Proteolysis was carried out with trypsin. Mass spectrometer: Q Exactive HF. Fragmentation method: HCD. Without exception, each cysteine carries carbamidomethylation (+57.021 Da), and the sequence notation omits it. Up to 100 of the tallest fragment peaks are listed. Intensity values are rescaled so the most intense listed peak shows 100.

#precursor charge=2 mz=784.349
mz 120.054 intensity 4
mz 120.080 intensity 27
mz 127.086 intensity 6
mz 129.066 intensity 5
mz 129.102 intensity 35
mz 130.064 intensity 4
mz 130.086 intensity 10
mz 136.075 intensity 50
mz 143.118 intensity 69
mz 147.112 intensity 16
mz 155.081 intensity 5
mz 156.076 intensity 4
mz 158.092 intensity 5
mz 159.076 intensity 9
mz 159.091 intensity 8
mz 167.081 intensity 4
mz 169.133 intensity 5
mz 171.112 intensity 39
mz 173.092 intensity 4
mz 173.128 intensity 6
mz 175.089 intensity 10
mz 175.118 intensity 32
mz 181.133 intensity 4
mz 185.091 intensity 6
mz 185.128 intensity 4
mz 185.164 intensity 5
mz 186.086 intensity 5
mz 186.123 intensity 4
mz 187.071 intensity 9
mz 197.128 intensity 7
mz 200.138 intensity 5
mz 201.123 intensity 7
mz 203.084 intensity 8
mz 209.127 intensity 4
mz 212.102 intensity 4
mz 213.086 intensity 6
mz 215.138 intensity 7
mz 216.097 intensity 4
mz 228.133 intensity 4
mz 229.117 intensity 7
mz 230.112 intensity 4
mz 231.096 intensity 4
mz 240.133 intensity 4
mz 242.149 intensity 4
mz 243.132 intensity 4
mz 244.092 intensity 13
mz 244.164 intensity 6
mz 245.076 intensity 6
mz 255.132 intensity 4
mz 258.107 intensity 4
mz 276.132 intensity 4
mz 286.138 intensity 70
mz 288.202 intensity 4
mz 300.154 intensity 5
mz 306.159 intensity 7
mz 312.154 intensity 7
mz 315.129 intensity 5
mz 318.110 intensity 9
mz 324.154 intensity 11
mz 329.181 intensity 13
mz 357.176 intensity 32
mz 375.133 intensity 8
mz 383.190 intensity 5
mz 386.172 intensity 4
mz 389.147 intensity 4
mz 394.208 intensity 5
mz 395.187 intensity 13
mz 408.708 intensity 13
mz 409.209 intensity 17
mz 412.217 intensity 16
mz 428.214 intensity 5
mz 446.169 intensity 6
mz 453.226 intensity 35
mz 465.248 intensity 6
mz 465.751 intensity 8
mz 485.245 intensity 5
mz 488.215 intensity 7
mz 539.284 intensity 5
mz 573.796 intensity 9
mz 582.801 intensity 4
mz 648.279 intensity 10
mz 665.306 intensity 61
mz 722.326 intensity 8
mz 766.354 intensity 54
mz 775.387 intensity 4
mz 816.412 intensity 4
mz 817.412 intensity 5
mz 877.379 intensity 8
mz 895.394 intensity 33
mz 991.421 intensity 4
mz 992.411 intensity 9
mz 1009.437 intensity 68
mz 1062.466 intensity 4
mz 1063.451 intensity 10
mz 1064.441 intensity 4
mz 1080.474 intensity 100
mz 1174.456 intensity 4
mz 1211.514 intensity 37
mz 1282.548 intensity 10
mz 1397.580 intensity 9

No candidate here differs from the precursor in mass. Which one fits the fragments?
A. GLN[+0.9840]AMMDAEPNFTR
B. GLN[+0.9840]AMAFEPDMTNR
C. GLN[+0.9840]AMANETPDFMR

C. Matched fragment ions of the b and y series: 9 for A, 10 for B and 15 for C.

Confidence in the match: 0.99
Explained peaks:
immonium F 120.080
a2 143.118
y1-NH3 158.092
int N[+0.9840]A-CO 159.076
b2 171.112
int AM-CO 175.089
y1 175.118
int PD-CO 185.091
int AN 186.086
int N[+0.9840]A 187.071
int LN[+0.9840]-CO 201.123
int AM 203.084
int PD 213.086
int NE-CO 216.097
int LN[+0.9840] 229.117
int ET 231.096
int NE 244.092
b3 286.138
int LN[+0.9840]A 300.154
y2 306.159
int ANE 315.129
int N[+0.9840]AM 318.110
a4 329.181
b4 357.176
int N[+0.9840]AMA 389.147
int MANE 446.169
y3 453.226
b5 488.215
y5-NH3 648.279
y5 665.306
y6 766.354
y7-H2O 877.379
y7 895.394
y8-H2O 991.421
y8-NH3 992.411
y8 1009.437
y9-H2O 1062.466
y9-NH3 1063.451
y9 1080.474
y10 1211.514
y11 1282.548
y12 1397.580